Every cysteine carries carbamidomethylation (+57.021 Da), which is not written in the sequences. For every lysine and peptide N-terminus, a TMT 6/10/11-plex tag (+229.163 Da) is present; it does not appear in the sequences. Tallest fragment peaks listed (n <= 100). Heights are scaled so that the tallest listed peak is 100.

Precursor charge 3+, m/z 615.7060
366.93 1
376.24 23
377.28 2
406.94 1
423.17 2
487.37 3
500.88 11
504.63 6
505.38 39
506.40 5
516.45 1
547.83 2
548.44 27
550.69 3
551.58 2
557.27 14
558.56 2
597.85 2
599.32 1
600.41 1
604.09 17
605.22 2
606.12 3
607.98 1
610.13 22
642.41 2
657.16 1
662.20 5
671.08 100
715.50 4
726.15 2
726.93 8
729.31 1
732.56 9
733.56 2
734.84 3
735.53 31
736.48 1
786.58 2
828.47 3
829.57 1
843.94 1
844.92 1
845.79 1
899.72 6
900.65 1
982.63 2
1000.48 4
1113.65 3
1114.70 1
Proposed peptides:
#1 GIEISGLTLNLEK - 99%
Elemental formula: C77[13C]8H147N17[15N]2O25
Precursor mass error: -3.4 ppm
Bonds covered: 6 of 12
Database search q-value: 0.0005
Protein: Dihydrolipoyl dehydrogenase (DLD, A0A671UEK6)
Location: 109-121
Measured neutral mass: 1844.096 Da
Stretches of unproven order: G1-I4, S5-L7, N10-L11
Identified fragments:
- y1, 376.24
- y1 M+1, 377.28
- y2-H2O, 487.37
- b8^2+, 500.88
- y2, 505.38
- y2 M+1, 506.40
- b9-H2O^2+, 548.44
- b9^2+, 557.27
- p-H2O^3+, 610.13
- b4, 642.41
- b11^2+, 671.08
- y4, 732.56
- y4 M+1, 733.56
- b12^2+, 735.53
- y5-NH3, 828.47
- y5-NH3 M+1, 829.57
- b7, 899.72
- b7 M+1, 900.65
- b8-H2O, 982.63
- b8, 1000.48
- b9, 1113.65
- b9 M+1, 1114.70

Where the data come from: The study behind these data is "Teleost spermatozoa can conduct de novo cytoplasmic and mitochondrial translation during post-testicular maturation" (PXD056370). The specimen is from Sparus aurata. Proteins were proteolysed with trypsin. How were the ions fragmented? By CID. Fragment masses are of low resolution, good to about 0.5 m/z.